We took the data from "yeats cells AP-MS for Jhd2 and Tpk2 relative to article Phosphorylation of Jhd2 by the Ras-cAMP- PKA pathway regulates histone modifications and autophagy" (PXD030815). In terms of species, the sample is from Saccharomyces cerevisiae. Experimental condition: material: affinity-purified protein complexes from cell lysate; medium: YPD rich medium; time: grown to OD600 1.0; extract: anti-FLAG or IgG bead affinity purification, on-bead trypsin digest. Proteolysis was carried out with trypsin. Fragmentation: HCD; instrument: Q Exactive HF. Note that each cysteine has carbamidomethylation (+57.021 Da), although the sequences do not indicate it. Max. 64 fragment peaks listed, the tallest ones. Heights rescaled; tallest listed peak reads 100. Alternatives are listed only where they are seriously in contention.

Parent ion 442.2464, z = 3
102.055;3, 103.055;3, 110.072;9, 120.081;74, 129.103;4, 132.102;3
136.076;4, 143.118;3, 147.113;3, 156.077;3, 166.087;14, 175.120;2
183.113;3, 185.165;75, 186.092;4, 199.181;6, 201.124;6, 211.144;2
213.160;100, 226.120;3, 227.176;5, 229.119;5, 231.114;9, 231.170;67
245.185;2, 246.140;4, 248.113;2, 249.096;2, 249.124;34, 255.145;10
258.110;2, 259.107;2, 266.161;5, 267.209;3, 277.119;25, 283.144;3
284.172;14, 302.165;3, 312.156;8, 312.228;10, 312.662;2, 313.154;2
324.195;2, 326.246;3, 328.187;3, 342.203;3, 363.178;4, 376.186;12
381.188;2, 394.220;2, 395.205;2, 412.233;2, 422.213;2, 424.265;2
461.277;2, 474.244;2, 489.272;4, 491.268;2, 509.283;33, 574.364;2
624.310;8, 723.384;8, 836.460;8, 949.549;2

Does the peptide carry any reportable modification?
No modifications to list.

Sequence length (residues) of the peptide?
It contains 11 residues.

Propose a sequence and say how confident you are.
FEVILVDPQHK [99%]

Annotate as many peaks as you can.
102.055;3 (immonium E), 103.055;3 (?), 110.072;9 (immonium H), 120.081;74 (immonium F), 129.103;4 (y1-18), 132.102;3 (?)
136.076;4 (?), 143.118;3 (?), 147.113;3 (y1), 156.077;3 (?), 166.087;14 (?), 175.120;2 (?)
183.113;3 (?), 185.165;75 (?), 186.092;4 (?), 199.181;6 (?), 201.124;6 (?), 211.144;2 (?)
213.160;100 (?), 226.120;3 (?), 227.176;5 (?), 229.119;5 (?), 231.114;9 (?), 231.170;67 (?)
245.185;2 (?), 246.140;4 (?), 248.113;2 (?), 249.096;2 (?), 249.124;34 (a2), 255.145;10 (y4(2+))
258.110;2 (?), 259.107;2 (b2-18), 266.161;5 (y2-18), 267.209;3 (?), 277.119;25 (b2), 283.144;3 (?)
284.172;14 (y2), 302.165;3 (?), 312.156;8 (internal VDP), 312.228;10 (?), 312.662;2 (y5(2+)), 313.154;2 (?)
324.195;2 (internal EVI-18), 326.246;3 (internal VIL), 328.187;3 (internal LVD), 342.203;3 (internal EVI), 363.178;4 (internal PQH), 376.186;12 (b3)
381.188;2 (?), 394.220;2 (y3-18), 395.205;2 (y3-17), 412.233;2 (y3), 422.213;2 (?), 424.265;2 (?)
461.277;2 (a4), 474.244;2 (?), 489.272;4 (b4), 491.268;2 (?), 509.283;33 (y4), 574.364;2 (?)
624.310;8 (y5), 723.384;8 (y6), 836.460;8 (y7), 949.549;2 (y8)

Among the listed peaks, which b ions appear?
b2, b3 and b4.

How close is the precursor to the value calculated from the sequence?
Calc. m/z 442.2468, error -1.0 ppm.